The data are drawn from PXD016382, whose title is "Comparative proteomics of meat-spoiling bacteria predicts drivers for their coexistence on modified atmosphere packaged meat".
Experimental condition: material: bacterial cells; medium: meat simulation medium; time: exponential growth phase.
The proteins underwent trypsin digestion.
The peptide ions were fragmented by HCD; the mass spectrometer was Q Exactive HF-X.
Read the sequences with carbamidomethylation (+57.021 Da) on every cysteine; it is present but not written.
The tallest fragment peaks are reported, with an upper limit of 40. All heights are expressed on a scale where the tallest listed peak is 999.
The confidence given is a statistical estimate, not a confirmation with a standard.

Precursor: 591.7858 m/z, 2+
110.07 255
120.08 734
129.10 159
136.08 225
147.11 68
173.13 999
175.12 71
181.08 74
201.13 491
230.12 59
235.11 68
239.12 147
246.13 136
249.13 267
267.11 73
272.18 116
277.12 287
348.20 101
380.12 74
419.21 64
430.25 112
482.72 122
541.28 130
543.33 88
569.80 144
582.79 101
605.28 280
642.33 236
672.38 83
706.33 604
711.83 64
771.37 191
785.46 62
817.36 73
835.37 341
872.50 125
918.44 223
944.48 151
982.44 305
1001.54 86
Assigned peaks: 175.12: y1+, 272.18: y2+, 419.21: y3+, 605.28: y5+, 706.33: y6+, 835.37: y7+, 982.44: y8+, 201.13: b2+, 348.20: b3+, 541.28: y5-CH4SO+, 642.33: y6-CH4SO+, 771.37: y7-CH4SO+, 817.36: y7-H2O+, 918.44: y8-CH4SO+, 482.72: y8-H2O++, 173.13: a2+, 249.13: int FE-CO, 277.12: int FE, 120.08: imm F
Candidates, best first:
  SLFETGEM(ox)PR (near certain)
Modifications: oxidation on M8; Monoisotopic mass: 1181.5387 Da; Mass error: +15.5 ppm; Share of listed intensity explained: 71%; Bond coverage: 7 of 9; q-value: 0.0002